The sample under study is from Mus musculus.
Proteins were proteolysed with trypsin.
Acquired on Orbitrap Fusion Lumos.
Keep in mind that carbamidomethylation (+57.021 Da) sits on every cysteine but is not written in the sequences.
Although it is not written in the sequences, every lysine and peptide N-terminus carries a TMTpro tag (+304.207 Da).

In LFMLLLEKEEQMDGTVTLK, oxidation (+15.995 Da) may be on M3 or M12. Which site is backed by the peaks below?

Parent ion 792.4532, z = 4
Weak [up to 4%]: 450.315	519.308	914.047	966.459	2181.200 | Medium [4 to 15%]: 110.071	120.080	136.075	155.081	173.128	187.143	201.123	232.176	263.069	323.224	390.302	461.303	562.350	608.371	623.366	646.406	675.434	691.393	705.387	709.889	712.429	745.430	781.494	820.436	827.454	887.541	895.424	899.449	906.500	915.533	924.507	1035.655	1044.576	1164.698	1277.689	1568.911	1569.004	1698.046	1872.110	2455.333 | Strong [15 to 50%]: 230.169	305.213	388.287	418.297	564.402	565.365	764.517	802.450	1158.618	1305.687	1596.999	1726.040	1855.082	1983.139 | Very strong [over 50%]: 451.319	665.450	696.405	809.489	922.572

Result: site M12, LFMLLLEKEEQM(+15.99)DGTVTLK. There is a fit between b3 at 696.405, b4 at 809.489 and b8 at 1596.999 and M12, and none between b3 at 696.405, b4 at 809.489 and b8 at 1596.999 and M3.

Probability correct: 0.95
Ion assignments: 451.319 is y1 | 564.402 is y2 | 665.450 is y3 | 764.517 is y4 | 519.308 is y7^2 | 418.297 is b1 | 565.365 is b2 | 696.405 is b3 | 809.489 is b4 | 922.572 is b5 | 1035.655 is b6 | 1164.698 is b7 | 1596.999 is b8 | 1726.040 is b9 | 1855.082 is b10 | 1983.139 is b11 | 2181.200 is b13-64 | 390.302 is a1 | 781.494 is a4 | 1569.004 is a8 | 1698.046 is a9 | 173.128 is TV-28 internal | 201.123 is TV internal | 263.069 is M(+15.99)D internal | 562.350 is EK internal | 675.434 is LEK internal | 691.393 is EKE internal | 820.436 is EKEE internal | 120.080 is imm F | 305.213 is intact tag